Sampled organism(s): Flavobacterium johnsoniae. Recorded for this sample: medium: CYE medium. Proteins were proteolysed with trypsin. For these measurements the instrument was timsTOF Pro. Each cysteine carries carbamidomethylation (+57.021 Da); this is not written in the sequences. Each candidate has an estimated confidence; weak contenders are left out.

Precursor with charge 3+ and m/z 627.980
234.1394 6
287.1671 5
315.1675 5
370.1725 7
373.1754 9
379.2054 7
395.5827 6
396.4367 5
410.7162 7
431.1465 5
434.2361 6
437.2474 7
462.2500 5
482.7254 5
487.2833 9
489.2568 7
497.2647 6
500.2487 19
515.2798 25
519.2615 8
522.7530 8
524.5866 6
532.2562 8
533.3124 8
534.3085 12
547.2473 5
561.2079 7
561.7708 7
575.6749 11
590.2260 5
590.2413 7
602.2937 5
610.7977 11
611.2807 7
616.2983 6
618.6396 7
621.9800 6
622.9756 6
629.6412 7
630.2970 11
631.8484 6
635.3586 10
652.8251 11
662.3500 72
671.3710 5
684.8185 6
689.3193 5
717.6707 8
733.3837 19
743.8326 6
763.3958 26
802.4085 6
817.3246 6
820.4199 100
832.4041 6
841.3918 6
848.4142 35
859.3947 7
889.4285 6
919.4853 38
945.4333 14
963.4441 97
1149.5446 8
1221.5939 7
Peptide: KGESIFTGVDDAEWLSK
Assignment confidence: near certain, 99%
Theoretical neutral mass: 1880.9156 Da
Explained intensity: 64%
Bond coverage: 10 of 16
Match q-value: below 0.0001
Protein match: Fumarate hydratase class I (Fjoh_0881, A5FLK6)
Residues: 115-131
Order not shown by the fragments: K1-E3, S4-I5, W14-K17
Peak labels: 287.1671 is a3, 315.1675 is b3, 410.7162 is b8++, 497.2647 is b5-H2O, 500.2487 is internal AEWL, 515.2798 is b5, 522.7530 is y9-H2O++, 533.3124 is y4, 610.7977 is b12++, 621.9800 is parent-H2O+++, 662.3500 is b6, 733.3837 is y6, 763.3958 is b7, 802.4085 is b8-H2O, 820.4199 is b8, 848.4142 is y7, 859.3947 is b16-H2O++, 919.4853 is b9, 945.4333 is y8-H2O, 963.4441 is y8, 1149.5446 is b11